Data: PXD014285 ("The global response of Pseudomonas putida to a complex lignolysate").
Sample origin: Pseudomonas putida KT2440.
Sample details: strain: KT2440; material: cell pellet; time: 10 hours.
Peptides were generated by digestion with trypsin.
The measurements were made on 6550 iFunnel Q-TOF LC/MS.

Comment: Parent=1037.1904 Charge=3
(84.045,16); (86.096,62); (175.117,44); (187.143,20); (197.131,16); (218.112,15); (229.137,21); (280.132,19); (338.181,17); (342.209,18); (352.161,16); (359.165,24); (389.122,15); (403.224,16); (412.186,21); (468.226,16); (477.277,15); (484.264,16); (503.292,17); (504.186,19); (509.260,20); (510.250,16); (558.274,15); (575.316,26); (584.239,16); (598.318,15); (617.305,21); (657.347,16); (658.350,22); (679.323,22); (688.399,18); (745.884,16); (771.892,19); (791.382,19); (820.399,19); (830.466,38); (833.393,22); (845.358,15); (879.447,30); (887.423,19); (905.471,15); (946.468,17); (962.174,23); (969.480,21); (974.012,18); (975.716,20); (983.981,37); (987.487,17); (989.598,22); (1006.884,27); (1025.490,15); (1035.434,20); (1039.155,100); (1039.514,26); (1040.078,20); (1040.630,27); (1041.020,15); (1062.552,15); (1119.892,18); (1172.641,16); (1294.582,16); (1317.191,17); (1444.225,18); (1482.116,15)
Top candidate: DDTILVSLMHVNNEVGSINDIAAIGELTR (good)
Mods: none | Chemical formula: C132H221N37O47S | Theoretical neutral mass: 3108.5761 Da | Precursor mass error: -8.6 ppm | Bond coverage: 8 of 28 | Precursor neutral mass: 3108.549 Da | Order taken from the database: D1-L5, S7-E14, V15-I18, N19-I21, G25-T28
Fragment assignments:
immonium E-H2O 84.045
immonium L/I 86.096
y1+ 175.117
b5+ 558.274
y5+ 575.316
b6+ 657.347
y6+ 688.399
b14++ 791.382
y8+ 830.466
b18++ 969.480
y11+ 1172.641